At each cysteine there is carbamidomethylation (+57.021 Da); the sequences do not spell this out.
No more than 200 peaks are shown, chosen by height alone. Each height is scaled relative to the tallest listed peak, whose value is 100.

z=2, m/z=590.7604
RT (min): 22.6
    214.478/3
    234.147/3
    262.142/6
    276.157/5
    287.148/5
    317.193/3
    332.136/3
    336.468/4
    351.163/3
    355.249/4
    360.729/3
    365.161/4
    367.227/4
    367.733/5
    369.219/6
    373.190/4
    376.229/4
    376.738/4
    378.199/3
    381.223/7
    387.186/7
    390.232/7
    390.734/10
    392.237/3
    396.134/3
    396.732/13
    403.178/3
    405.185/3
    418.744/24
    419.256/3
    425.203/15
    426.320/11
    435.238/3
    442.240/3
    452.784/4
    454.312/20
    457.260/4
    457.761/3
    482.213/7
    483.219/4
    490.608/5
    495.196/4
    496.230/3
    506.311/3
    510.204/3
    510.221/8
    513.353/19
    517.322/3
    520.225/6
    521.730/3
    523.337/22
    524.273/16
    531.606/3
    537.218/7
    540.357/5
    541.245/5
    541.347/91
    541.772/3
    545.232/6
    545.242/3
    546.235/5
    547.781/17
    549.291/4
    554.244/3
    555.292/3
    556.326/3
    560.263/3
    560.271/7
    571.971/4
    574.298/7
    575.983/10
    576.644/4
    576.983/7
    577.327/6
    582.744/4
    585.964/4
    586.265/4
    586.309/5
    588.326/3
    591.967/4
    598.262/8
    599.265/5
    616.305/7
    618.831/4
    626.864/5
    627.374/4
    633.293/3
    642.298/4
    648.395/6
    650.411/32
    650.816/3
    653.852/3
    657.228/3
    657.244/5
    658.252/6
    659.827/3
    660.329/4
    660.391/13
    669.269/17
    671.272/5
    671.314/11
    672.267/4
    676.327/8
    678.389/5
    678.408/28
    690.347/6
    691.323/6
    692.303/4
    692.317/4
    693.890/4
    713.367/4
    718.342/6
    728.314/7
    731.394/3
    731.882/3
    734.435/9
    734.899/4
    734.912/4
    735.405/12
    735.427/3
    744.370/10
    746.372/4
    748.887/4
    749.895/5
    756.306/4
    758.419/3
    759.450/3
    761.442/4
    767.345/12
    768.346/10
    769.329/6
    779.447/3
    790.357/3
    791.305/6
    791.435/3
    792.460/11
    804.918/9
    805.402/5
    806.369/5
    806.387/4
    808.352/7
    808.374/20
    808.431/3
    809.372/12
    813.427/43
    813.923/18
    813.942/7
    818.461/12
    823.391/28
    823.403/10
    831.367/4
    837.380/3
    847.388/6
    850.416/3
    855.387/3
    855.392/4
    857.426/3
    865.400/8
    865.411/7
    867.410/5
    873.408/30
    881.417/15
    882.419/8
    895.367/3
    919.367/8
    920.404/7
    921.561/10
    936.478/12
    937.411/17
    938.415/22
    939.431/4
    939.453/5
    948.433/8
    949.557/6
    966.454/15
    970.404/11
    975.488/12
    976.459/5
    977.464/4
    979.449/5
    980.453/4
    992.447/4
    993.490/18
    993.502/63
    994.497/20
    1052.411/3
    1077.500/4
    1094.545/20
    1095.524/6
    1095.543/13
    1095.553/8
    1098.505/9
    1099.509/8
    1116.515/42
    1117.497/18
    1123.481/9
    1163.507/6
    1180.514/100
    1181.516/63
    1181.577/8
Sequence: GWEHM[Oxidation]VYDK, 90%
Explained intensity: 20%; Backbone bonds with an ion: 7 of 8; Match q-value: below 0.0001; Residues the ladder does not order: D8-K9
Annotation:
1180.514  precursor
1181.516  precursor M+1
873.408  y7-CH4SO
808.374  y6
937.411  y7
524.273  y4
425.203  y3
809.372  y6 M+1
671.314  y5
970.404  b8-CH4SO
744.370  y6-CH4SO
1123.481  y8
919.367  b7
482.213  a4
262.142  y2
657.244  b5
756.306  b6
692.317  b6-CH4SO
483.219  a4 M+1
790.357  y6-H2O
510.204  b4
Probably co-isolated: RVVVSHTGIFRDEEK, 3+, precursor 591.32. Ions: y2 276.157, b4 454.312, y4 520.225, b5 541.347, y5 676.327, b6 678.408, y6 823.391, y7 936.478, b9 949.557, y8 993.502, y9 1094.545

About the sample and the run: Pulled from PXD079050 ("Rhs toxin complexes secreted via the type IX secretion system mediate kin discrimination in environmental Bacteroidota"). organism=Chryseobacterium nematophagum. Proteins were digested with trypsin. The mass spectrometer used for acquisition was timsTOF HT.